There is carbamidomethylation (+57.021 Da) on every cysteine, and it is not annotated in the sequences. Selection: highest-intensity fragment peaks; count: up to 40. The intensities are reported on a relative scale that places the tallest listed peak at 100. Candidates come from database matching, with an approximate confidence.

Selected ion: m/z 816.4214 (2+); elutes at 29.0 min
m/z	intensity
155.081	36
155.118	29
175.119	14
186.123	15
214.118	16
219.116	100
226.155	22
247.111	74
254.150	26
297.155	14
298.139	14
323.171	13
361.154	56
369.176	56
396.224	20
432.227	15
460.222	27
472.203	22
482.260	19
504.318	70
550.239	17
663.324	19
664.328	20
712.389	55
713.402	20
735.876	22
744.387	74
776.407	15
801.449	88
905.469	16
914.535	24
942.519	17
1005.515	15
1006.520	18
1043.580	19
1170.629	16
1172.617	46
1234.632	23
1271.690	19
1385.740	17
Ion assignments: 504.318 is y4; 801.449 is y7 +PAE; 914.535 is y8 +L; 1043.580 is y9 +E; 1172.617 is y10 +E; 1271.690 is y11 +V; 1385.740 is y12 +N; 247.111 is b2 +M(+15.99)V; 361.154 is b3 +N; 460.222 is b4 +V; 297.155 is b3-64; 396.224 is b4-64; 219.116 is a2; 432.227 is a4; 186.123 is int(VN-28); 214.118 is int(VN); 298.139 is int(PAE); 472.203 is int(NVEE)
ID: M(+15.99)VNVEELPAEPFLK 99%
Mods: oxidation on M1
Calculated monoisotopic mass: 1630.8276 Da
Precursor error: +0.4 ppm
Bonds covered: 7 of 13
Order not fixed by the main ion series: M1-V2, P8-E10, P11-K14

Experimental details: Conditions of this sample: material: biological traces on historical clothing; extract: SDS-PAGE single band, trypsin digest. Proteins were proteolysed with trypsin. Measured on Orbitrap Astral.